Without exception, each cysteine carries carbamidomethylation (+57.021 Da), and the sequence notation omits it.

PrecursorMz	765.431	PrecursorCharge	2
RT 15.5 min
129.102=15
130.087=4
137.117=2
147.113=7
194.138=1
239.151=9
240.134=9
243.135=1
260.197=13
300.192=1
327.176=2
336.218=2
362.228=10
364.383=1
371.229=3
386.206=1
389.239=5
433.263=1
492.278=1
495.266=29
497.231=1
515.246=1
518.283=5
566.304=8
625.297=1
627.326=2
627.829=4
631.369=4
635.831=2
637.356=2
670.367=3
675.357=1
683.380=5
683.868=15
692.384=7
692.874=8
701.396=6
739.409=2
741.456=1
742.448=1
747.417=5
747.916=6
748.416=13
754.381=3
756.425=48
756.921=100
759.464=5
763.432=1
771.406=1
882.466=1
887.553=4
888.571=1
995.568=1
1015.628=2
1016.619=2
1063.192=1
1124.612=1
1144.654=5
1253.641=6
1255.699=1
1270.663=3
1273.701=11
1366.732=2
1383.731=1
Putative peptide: QKEEQKKLEELK
Reliability: confident
Chemical formula: C66H116N18O23; Cleavages seen: 11 of 11; Protein: Translation machinery-associated protein 7 (TMA7, Q9Y2S6); Residues: 33-44; Protein's organism: Homo sapiens; Neutral mass: 1528.847 Da; Stretches of unproven order: none
Ions assigned: p-NH3++ = 756.92 | p-H2O++ = 756.43 | y1-H2O = 129.10 | b11-NH3++ = 683.87 | y2 = 260.20 | y10 = 1273.70 | b2-H2O = 239.15 | b2-NH3 = 240.13 | b11++ = 692.38 | y1 = 147.11 | b10-NH3 = 1253.64 | y11++ = 701.40 | b11-H2O++ = 683.38 | y6 = 759.46 | y4 = 518.28 | y3 = 389.24 | y9 = 1144.65 | y5 = 631.37 | y1-NH3 = 130.09 | y7 = 887.55 | b6-NH3 = 754.38 | b10 = 1270.66 | y3-H2O = 371.23 | b10++ = 635.83 | b10-NH3++ = 627.33 | y8 = 1015.63 | b11-NH3 = 1366.73 | y10++ = 637.36 | b7-NH3 = 882.47 | y6-H2O = 741.46 | b3 = 386.21 | b9-NH3 = 1124.61 | b8-NH3 = 995.57 | y10-H2O = 1255.70 | b4 = 515.25 | b4-H2O = 497.23 | y6-NH3 = 742.45 | b11 = 1383.73 | b6 = 771.41 | b5-H2O = 625.30 | int. LE = 243.14

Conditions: The sample was prepared from Homo sapiens. Digest: trypsin. These are HCD spectra.